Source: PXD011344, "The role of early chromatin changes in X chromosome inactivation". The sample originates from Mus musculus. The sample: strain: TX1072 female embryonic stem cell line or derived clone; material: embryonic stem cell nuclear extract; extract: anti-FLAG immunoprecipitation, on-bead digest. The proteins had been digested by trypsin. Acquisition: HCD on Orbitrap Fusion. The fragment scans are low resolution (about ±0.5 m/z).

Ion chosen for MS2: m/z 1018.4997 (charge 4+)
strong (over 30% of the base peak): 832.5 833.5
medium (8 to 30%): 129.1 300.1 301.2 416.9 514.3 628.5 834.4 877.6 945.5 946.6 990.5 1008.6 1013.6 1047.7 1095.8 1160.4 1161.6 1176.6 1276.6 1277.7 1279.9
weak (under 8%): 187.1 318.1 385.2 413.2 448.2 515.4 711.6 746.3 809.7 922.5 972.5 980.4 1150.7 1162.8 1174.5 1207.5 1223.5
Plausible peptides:
- ESTLTSYIILQTEEKPSSLSTDGQDADDTLPSSIFGPK (about even)
Observed mass: 4069.970 Da
Matched peaks: 129.1 -> y1-H2O | 300.1 -> b3-H2O | 301.2 -> y3 | 318.1 -> b3 | 413.2 -> b4-H2O | 416.9 -> y8++ | 448.2 -> y4 | 514.3 -> b5-H2O | 832.5 -> y8 | 833.5 -> y8 13C | 945.5 -> y9 | 946.6 -> y9 13C | 990.5 -> b9-H2O | 1008.6 -> b9 | 1095.8 -> b20-H2O++ | 1161.6 -> y11 | 1276.6 -> y12 | 1277.7 -> y12 13C | 1279.9 -> y36-H2O+++ or y36-NH3+++